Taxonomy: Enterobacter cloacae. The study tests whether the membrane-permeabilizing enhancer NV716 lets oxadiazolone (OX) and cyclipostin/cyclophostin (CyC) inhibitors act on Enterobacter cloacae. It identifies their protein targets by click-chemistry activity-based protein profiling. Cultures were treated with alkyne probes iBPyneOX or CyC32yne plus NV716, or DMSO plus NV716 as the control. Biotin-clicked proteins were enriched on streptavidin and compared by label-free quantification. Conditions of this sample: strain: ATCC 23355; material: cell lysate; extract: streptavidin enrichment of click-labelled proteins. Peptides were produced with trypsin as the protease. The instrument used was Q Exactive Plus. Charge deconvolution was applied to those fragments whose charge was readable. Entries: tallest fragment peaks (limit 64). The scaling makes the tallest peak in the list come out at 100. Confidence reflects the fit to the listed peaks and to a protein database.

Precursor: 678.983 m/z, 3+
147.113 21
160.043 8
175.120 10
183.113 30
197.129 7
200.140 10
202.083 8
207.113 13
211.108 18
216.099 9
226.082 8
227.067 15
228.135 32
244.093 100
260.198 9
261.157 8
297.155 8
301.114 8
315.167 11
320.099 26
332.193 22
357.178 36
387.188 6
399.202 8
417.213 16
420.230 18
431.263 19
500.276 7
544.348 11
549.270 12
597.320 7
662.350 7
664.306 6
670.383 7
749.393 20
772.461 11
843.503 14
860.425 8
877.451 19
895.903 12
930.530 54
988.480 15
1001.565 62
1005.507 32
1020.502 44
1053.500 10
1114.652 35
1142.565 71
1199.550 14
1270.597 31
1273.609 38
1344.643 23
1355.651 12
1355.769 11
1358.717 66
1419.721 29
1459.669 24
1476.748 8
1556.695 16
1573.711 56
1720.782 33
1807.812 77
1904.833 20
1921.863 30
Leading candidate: LNSFNDAMHQQLSEC(cam)LK
Match probability: 99%
Other contenders: nothing close
Modified residues: carbamidomethylation on C15; Monoisotopic mass: 2033.9299 Da; Matched intensity: 46%; From protein: 2-(1,2-epoxy-1,2-dihydrophenyl)acetyl-CoA isomerase (paaB, A0A7H8UHF3); Protein positions: 23-39; Measured neutral mass: 2033.927 Da; Order taken from the database: L12-S13
Identified fragments:
- 147.113: y1
- 200.140: a2
- 202.083: NS internal
- 211.108: b2-NH3
- 228.135: b2
- 260.198: y2
- 297.155: b3-H2O
- 301.114: NDA internal
- 315.167: b3
- 420.230: y3
- 549.270: y4
- 664.306: y11-NH3 2+
- 749.393: y6
- 860.425: y7-NH3
- 877.451: y7
- 895.903: y15-NH3 2+
- 988.480: y8-NH3
- 1005.507: y8
- 1142.565: y9
- 1273.609: y10
- 1344.643: y11
- 1459.669: y12
- 1556.695: y13-NH3
- 1573.711: y13
- 1720.782: y14
- 1807.812: y15
- 1904.833: y16-NH3
- 1921.863: y16